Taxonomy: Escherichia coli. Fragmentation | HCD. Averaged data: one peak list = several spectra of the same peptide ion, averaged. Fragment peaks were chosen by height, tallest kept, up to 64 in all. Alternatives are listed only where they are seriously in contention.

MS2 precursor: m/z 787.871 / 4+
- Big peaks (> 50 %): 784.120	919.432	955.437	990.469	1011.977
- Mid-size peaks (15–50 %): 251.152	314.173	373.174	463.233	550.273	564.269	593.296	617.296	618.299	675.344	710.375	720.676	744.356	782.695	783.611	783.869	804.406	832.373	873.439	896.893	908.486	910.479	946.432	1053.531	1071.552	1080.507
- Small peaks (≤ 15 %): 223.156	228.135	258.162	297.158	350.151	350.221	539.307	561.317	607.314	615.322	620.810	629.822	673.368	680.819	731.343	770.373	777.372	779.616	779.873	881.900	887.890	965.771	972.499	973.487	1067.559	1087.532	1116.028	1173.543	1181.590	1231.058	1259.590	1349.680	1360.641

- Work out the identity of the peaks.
  223.156 (a2), 251.152 (b2), 350.221 (b3), 539.307 (y4), 550.273 (int TVYW), 620.810 (b10-NH3 2+), 680.819 (y12 2+), 710.375 (y6), 731.343 (y13 2+), 783.611 (precursor-NH3 4+), 783.869 (precursor-NH3 4+ isotope), 784.120 (precursor-NH3 4+ 2nd isotope), 832.373 (y15 2+), 873.439 (y7), 887.890 (y16-H2O 2+), 896.893 (y16 2+), 908.486 (b8), 946.432 (y17 2+), 972.499 (y8), 973.487 (y8 isotope), 1053.531 (b9-H2O), 1071.552 (b9), 1087.532 (y9), 1259.590 (y11), 1360.641 (y12)

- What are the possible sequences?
  LHVKDDTVYWVESDTTGDDVYGNHQVR [very high]

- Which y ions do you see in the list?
  y4, y6, y7, y8, y9, y11, y12, y13, y15, y16 and y17.

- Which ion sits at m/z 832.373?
  The ion y15 2+ gives the peak at m/z 832.373; it corresponds to the last 15 residues (SDTTGDDVYGNHQVR), charge 2+.

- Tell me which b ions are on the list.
  b2, b3, b8 and b9.

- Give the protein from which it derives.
  Probable dimethyl sulfoxide reductase chain YnfF (ynfF, P77783), residues 71 to 97.